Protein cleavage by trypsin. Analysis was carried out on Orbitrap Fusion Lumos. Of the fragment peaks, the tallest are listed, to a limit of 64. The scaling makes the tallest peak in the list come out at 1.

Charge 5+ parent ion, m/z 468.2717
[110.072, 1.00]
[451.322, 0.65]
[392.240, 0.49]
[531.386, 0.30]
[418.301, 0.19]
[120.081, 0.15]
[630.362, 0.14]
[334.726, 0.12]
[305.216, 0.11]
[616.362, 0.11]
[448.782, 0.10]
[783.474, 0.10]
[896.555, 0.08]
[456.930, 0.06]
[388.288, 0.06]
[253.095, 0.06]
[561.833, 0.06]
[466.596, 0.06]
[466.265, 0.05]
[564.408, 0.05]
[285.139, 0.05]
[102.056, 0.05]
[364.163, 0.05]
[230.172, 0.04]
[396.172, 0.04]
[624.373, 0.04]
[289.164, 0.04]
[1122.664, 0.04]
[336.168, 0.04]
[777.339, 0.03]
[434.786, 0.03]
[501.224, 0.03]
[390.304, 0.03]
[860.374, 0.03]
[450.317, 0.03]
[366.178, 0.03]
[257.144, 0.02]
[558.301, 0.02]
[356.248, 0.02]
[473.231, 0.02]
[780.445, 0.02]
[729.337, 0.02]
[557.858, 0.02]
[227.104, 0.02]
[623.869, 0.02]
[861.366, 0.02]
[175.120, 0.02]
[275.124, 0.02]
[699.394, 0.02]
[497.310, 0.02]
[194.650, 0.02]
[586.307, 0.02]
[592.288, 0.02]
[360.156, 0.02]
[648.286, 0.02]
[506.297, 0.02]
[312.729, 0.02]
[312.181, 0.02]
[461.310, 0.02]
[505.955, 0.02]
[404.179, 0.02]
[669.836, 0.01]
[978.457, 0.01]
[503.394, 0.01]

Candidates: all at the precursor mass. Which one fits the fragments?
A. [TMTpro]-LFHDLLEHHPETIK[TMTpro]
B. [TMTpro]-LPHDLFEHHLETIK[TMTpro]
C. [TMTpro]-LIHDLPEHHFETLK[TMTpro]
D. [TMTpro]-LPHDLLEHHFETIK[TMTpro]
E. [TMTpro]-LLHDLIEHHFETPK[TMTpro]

Option C: [TMTpro]-LIHDLPEHHFETLK[TMTpro]. The matched b and y ions number 4 for A, 4 for B, 15 for C, 9 for D and 9 for E.

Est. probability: 99%
Labelled peaks:
m/z 102.056: imm(E)
m/z 110.072: imm(H)
m/z 120.081: imm(F)
m/z 227.104: internal-PE
m/z 253.095: internal-HD
m/z 285.139: internal-HF
m/z 305.216: intact tag
m/z 334.726: b3²⁺
m/z 364.163: internal-PEH
m/z 366.178: internal-IHD
m/z 390.304: a1
m/z 392.240: b4²⁺
m/z 418.301: b1
m/z 448.782: b5²⁺
m/z 451.322: y1
m/z 466.265: b9³⁺
m/z 466.596: b9³⁺ iso1
m/z 497.310: b6²⁺
m/z 501.224: internal-PEHH
m/z 503.394: a2
m/z 531.386: b2
m/z 558.301: b11³⁺
m/z 561.833: b7²⁺
m/z 564.408: y2
m/z 630.362: b8²⁺
m/z 777.339: internal-PEHHFE
m/z 783.474: b4
m/z 896.555: b5
m/z 1122.664: b7